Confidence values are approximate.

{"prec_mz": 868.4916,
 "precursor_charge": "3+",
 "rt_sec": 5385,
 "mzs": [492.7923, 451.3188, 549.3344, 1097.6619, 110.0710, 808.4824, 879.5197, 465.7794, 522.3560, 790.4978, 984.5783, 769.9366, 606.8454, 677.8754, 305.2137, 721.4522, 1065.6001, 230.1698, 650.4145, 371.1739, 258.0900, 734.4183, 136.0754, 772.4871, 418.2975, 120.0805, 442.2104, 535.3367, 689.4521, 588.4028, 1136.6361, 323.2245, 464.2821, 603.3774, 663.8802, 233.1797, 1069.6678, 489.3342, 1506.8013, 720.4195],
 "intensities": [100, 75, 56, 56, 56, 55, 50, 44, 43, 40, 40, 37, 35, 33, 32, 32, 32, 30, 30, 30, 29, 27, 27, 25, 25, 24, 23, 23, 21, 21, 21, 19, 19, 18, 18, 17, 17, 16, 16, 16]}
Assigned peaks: 492.7923 -> b7++ | 451.3188 -> y1 | 549.3344 -> b8++ | 1097.6619 -> b8 | 110.0710 -> imm. H | 808.4824 -> y5 | 879.5197 -> y6 | 522.3560 -> y2 | 790.4978 -> b5 | 984.5783 -> b7 | 769.9366 -> b12++ | 677.8754 -> b10++ | 305.2137 -> cleaved tag | 721.4522 -> y4 | 1065.6001 -> y7 | 650.4145 -> y3 | 371.1739 -> int LPC(+57.02) | 258.0900 -> int PC(+57.02) | 734.4183 -> b11++ | 772.4871 -> b5-H2O | 418.2975 -> b1 | 442.2104 -> int PC(+57.02)LA | 689.4521 -> b4 | 588.4028 -> b3 | 1136.6361 -> y8 | 464.2821 -> b6++ | 1069.6678 -> a8 | 489.3342 -> b2 | 1506.8013 -> y11
Putative peptide: (+304.21)-LAVTTHGLPC(+57.02)LAWASAQAK(+304.21)
Match probability: 99%
Modified residues: a TMTpro tag on the N-terminus, carbamidomethylation on C10 and a TMTpro tag on K19
Chemical formula: C105[13C]14H193N27[15N]4O31S
Monoisotopic mass: 2602.4551 Da
Precursor mass error: -0.8 ppm
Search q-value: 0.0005
Order not fixed by the main ion series: P9-C10

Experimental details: The sample was obtained from Homo sapiens. Digestion protease: trypsin. MS2 spectra: HCD, acquired on Orbitrap Exploris 480.